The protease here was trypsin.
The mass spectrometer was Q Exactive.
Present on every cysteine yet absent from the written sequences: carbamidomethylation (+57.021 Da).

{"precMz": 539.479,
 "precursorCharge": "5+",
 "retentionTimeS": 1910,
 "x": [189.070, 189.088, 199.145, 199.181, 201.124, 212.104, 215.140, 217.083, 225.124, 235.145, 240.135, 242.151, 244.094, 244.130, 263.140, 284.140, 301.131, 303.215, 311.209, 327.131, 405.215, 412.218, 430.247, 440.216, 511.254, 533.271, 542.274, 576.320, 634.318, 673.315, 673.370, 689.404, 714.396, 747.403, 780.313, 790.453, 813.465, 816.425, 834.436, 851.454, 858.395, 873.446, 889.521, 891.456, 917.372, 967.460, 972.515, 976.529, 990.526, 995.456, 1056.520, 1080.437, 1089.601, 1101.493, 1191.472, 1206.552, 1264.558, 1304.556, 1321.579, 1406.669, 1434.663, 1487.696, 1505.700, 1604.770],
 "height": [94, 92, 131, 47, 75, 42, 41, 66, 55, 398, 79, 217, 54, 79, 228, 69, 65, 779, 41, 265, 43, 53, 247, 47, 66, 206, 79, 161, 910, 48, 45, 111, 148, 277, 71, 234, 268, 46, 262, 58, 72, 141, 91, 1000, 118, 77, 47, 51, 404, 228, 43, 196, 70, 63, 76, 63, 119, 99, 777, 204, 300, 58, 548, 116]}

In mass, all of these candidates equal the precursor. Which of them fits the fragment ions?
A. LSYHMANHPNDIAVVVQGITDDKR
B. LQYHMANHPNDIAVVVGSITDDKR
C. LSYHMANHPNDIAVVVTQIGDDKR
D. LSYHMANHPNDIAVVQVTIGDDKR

The peptide is LQYHMANHPNDIAVVVGSITDDKR (B). Matched fragment ions of the b and y series: 5 for A, 19 for B, 3 for C and 3 for D.

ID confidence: probable
Interpreted peaks: 303.215 is y2, 533.271 is y4, 634.318 is y5, 747.403 is y6, 834.436 is y7, 891.456 is y8, 990.526 is y9, 1089.601 is y10, 242.151 is b2, 405.215 is b3, 542.274 is b4, 673.315 is b5, 858.395 is b7, 995.456 is b8, 1206.552 is b10, 1321.579 is b11, 1434.663 is b12, 1505.700 is b13, 1604.770 is b14, 816.425 is y7-18, 873.446 is y8-18, 972.515 is y9-18, 225.124 is b2-17, 1304.556 is b11-17, 1487.696 is b13-18, 967.460 is a8, 1406.669 is a12, 189.088 is int(TD-28), 199.145 is int(VV), 201.124 is int(SI), 212.104 is int(PN), 215.140 is int(IT), 217.083 is int(TD), 244.130 is int(DK), 301.131 is int(YH), 327.131 is int(PND), 440.216 is int(PNDI), 511.254 is int(PNDIA)
Likely interfering peptide: VYVGNLPWK [z=2] - 263.140 is b2, 430.247 is y3, 714.396 is y6, 813.465 is y7, 976.529 is y8